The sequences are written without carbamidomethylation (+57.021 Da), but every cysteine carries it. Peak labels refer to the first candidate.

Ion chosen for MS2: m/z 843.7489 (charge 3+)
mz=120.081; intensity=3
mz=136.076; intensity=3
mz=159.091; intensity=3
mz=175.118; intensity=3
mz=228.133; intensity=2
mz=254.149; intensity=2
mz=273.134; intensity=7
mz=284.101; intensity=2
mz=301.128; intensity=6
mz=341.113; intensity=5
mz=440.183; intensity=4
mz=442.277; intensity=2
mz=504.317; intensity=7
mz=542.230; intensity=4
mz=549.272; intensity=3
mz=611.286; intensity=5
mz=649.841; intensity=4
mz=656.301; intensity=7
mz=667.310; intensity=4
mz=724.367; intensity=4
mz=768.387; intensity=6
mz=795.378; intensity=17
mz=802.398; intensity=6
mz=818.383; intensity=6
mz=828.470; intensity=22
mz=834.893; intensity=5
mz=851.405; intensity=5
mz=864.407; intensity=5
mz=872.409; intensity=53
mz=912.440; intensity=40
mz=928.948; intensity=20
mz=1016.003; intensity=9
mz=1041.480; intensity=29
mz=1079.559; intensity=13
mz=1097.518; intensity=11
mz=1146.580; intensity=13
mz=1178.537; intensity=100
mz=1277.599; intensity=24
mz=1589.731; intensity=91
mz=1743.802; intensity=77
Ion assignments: 136.08 immonium Y; 159.09 immonium W; 175.12 y1; 273.13 a2; 284.10 b2-NH3; 301.13 b2; 542.23 b5-H2O; 549.27 internal PNTVH; 611.29 y4; 656.30 b6-NH3; 724.37 y5; 768.39 b7-H2O; 795.38 y13++; 834.89 y14-H2O++; 872.41 y15++; 912.44 y7; 928.95 y16++; 1041.48 y8; 1178.54 y9; 1277.60 y10; 1589.73 y13; 1743.80 y15
Matches:
* NWTGTIIGPPNTVHEGMIYCLR (prob. 99%)
Explained intensity: 80%
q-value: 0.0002

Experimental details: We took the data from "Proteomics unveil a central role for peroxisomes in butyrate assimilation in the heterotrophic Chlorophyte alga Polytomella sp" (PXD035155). Organism: Polytomella sp. SAG 198.80. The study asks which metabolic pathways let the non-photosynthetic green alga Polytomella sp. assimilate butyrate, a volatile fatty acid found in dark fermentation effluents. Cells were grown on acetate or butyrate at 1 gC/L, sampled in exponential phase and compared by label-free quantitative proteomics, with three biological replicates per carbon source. The sample: strain: SAG 198.80; material: cells; medium: HBP medium with butyrate (1 gC/L); time: exponential growth phase. The proteins were cleaved with trypsin. The instrument used was Q Exactive HF.